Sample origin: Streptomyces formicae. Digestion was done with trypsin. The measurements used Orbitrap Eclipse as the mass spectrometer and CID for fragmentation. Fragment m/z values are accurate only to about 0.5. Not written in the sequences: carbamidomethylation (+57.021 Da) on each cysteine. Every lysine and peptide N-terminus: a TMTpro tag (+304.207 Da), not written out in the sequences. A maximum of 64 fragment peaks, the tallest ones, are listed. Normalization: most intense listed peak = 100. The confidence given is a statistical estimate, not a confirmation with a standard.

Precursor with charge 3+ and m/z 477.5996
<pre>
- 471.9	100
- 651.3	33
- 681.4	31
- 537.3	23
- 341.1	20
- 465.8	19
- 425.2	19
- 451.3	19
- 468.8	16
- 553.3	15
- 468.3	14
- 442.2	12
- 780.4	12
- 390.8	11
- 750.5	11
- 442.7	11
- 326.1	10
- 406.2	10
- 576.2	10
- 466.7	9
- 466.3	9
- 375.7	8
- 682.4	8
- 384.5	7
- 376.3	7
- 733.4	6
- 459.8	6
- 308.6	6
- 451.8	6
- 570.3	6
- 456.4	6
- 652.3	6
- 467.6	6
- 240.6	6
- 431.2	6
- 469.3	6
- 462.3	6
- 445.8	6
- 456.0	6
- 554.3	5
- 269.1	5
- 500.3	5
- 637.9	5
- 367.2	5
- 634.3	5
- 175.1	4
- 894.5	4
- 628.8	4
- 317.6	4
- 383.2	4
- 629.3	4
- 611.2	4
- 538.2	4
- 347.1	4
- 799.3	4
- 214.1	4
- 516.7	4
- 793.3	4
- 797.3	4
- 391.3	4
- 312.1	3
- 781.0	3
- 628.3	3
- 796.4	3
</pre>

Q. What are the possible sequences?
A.
* TFQVNGPAHR, 0.99

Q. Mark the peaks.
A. 175.1 (y1) | 312.1 (y2) | 383.2 (y3) | 537.3 (y5) | 651.3 (y6) | 326.1 (y6++) | 375.7 (y7++) | 406.2 (b1) | 553.3 (b2) | 681.4 (b3) | 341.1 (b3++) | 780.4 (b4) | 390.8 (b4++) | 894.5 (b5) | 628.8 (b9++) | 471.9 (precursor-H2O+++) | 538.2 (y5 isotope) | 554.3 (b2 isotope) | 652.3 (y6 isotope) | 682.4 (b3 isotope)